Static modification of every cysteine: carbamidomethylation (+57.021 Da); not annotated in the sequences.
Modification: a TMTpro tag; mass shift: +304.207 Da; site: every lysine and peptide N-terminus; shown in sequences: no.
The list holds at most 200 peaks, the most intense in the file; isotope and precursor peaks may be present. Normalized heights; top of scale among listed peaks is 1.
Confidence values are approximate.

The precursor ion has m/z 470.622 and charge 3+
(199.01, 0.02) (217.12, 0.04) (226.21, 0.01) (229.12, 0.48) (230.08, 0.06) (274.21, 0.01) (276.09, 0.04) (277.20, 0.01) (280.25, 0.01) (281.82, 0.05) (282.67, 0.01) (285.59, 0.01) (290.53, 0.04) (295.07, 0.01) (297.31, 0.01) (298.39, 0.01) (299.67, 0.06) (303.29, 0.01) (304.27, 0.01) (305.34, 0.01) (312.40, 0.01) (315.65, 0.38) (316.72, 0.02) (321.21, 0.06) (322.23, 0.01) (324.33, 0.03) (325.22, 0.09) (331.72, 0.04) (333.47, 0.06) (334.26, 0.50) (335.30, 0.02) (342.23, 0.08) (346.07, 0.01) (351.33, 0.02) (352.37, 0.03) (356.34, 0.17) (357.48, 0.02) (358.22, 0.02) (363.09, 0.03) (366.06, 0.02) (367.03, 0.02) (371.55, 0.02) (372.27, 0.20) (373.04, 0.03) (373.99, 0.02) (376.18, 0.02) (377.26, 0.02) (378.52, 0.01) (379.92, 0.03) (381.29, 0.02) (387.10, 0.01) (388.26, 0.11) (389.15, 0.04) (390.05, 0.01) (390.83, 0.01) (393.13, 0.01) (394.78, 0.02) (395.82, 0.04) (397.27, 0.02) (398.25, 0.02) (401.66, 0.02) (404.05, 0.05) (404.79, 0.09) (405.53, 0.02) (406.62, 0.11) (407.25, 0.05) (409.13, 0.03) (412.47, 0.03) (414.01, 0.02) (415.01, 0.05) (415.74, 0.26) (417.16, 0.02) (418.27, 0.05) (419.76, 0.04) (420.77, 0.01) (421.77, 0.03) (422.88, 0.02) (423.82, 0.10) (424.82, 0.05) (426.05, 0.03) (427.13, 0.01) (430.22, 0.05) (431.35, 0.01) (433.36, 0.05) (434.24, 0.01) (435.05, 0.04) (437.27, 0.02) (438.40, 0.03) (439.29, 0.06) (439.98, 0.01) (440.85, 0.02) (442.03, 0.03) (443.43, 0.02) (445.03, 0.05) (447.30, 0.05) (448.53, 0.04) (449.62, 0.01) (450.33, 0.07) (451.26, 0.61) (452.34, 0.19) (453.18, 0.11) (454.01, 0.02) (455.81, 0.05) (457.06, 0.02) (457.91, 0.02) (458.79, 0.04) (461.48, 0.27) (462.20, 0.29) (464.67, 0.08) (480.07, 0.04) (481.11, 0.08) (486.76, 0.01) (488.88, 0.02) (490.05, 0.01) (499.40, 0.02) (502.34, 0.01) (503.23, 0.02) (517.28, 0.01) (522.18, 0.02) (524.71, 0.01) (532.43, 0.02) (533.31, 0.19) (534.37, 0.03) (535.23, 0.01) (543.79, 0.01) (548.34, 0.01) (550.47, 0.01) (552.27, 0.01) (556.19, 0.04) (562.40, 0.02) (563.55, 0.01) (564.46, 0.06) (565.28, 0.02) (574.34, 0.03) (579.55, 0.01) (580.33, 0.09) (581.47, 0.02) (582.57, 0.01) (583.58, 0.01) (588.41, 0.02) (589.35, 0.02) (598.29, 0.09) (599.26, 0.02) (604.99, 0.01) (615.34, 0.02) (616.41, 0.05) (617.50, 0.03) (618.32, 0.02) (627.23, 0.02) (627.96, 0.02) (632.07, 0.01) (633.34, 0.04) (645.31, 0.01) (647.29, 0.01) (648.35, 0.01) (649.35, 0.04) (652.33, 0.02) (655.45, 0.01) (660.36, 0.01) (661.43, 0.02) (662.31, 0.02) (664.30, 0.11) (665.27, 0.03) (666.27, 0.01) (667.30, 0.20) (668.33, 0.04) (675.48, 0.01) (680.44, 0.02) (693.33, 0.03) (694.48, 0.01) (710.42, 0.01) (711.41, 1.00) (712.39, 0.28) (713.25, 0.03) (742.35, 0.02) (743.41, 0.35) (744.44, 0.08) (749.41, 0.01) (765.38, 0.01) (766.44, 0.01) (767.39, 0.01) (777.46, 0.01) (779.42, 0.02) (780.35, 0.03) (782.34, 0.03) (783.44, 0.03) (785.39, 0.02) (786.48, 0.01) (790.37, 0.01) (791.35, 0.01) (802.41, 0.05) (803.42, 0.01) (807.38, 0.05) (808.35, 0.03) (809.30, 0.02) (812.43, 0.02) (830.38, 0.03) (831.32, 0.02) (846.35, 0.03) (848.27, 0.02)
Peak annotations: y1 451.26, y2 580.33, y3 667.30, y3(2+) 334.26, b2 533.31, b3(2+) 315.65, b4 743.41, b4(2+) 372.27, b5 830.38, b5(2+) 415.74, b5-18(2+) 406.62, y1 iso1 452.34, b2 iso1 534.37, y2 iso1 581.47, y3 iso1 668.33, b4 iso1 744.44, b5 iso1 831.32
Top candidate: DLPISEK (prob. 0.99)
Modified residues: only the fixed ones
Elemental formula: C51[13C]14H110N10[15N]4O19
Calculated mass: 1408.8423 Da
From protein: Clusterin-like protein 1 (CLUL1, Q15846)
Measured neutral mass: 1408.844 Da
Order taken from the database: D1-L2

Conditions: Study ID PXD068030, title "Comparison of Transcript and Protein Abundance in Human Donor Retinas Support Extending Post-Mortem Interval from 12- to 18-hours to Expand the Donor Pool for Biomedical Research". Species of origin: Homo sapiens. The sample: material: retina (macular punch inferior to fovea); mixed in multiplex: post-mortem interval 12 h and 18 h, 7 donors; fraction: high pH fraction 23% acetonitrile. enzyme=trypsin. Recorded with CID fragmentation (instrument: Orbitrap Eclipse). The fragment scans are low resolution (about ±0.5 m/z).